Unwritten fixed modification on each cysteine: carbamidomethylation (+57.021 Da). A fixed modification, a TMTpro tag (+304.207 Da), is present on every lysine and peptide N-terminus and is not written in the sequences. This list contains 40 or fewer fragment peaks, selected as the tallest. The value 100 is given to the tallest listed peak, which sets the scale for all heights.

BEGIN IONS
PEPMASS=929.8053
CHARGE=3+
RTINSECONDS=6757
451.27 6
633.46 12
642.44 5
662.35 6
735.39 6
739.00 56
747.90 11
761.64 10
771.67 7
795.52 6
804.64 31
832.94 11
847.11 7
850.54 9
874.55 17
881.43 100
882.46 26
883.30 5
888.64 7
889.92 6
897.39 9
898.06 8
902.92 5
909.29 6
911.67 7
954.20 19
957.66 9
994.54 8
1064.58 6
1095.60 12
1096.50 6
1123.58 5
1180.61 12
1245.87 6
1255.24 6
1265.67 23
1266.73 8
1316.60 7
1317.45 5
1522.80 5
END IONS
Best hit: IEACMWGIGTAIGELPPYFMAR - 0.90
Modifications: only the fixed ones
Calculated monoisotopic mass: 2786.3919 Da
Share of listed intensity explained: 75%
From protein: Vacuole membrane protein 1 (VMP1, Q96GC9)
Stretches of unproven order: I1-W6, G7-I8, G9-A11, P16-R22
Ions assigned: y7+ (881.43); y8+ (994.54); y9+ (1123.58); y10+ (1180.61); y14+ (1522.80); y14++ (761.64); y16++ (847.11); b6+ (1095.60); b8+ (1265.67); b8++ (633.46); b11++ (747.90); b12++ (804.64); b13++ (832.94); b14++ (897.39); b15++ (954.20); b11-H2O++ (739.00); b12-H2O++ (795.52); b14-H2O++ (888.64); y7+ M+1 (882.46); b6+ M+1 (1096.50); b8+ M+1 (1266.73)

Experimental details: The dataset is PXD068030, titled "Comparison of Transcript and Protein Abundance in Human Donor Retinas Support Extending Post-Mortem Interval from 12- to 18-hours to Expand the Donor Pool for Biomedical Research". Organism of origin: Homo sapiens. The sample: material: retina (macular punch inferior to fovea); mixed in multiplex: post-mortem interval 12 h and 18 h, 7 donors; fraction: high pH fraction 33% acetonitrile. Digestion was done with trypsin. MS/MS on Orbitrap Eclipse, fragmentation by CID. Fragment masses are of low resolution, good to about 0.5 m/z.